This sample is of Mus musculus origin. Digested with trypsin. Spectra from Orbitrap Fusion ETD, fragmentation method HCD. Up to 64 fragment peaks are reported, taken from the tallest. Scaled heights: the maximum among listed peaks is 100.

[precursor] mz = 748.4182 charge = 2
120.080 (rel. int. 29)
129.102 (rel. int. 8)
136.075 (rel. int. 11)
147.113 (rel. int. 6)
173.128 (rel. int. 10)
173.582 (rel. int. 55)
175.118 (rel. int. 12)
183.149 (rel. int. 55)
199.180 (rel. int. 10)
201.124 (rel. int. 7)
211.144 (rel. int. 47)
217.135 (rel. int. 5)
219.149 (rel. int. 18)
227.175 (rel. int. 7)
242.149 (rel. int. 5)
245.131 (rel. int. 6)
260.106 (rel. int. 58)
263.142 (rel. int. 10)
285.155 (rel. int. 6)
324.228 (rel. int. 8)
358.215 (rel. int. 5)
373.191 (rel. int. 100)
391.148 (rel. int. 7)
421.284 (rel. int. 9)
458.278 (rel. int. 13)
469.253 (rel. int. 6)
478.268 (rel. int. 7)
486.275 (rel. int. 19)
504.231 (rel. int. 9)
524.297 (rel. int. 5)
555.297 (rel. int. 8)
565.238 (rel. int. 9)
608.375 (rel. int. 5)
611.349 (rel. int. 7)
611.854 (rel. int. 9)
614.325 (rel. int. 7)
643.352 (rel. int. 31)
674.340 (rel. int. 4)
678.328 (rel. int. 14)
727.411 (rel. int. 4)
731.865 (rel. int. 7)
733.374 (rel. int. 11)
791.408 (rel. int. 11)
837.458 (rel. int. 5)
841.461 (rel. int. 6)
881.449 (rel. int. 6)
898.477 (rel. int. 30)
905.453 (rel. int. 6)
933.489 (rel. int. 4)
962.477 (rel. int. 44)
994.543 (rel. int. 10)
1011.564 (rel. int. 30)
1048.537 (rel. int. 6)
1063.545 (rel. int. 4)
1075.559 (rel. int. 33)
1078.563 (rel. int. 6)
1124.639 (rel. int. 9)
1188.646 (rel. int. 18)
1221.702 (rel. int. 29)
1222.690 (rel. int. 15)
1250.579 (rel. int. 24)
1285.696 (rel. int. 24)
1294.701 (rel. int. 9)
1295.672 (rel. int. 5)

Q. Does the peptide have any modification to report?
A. Yes, list oxidation on M11.

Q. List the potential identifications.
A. PLPLLGNLLQM[Oxidation]DR [secure]

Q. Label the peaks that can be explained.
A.
175.118 → y1
183.149 → a2
211.144 → b2
285.155 → LGN internal
324.228 → LPL internal
421.284 → b4
565.238 → y4
608.375 → PLLGNL internal
611.349 → y11-CH4SO++
611.854 → y11-CH4SO++ isotope
614.325 → y5-CH4SO
643.352 → y11++
678.328 → y5
727.411 → y6-CH4SO
791.408 → y6
898.477 → y8-CH4SO
905.453 → y7
962.477 → y8
1011.564 → y9-CH4SO
1075.559 → y9
1124.639 → y10-CH4SO
1188.646 → y10
1221.702 → y11-CH4SO
1285.696 → y11

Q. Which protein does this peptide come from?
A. Cytochrome P450 2B9 (Cyp2b9, P12790), residues 36 to 48; number of other genes with the same peptide: 5.

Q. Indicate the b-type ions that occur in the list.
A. b2 and b4.

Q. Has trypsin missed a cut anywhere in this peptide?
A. Missed cleavages: none.

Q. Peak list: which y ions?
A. y1, y4, y5, y6, y7, y8, y9, y10 and y11.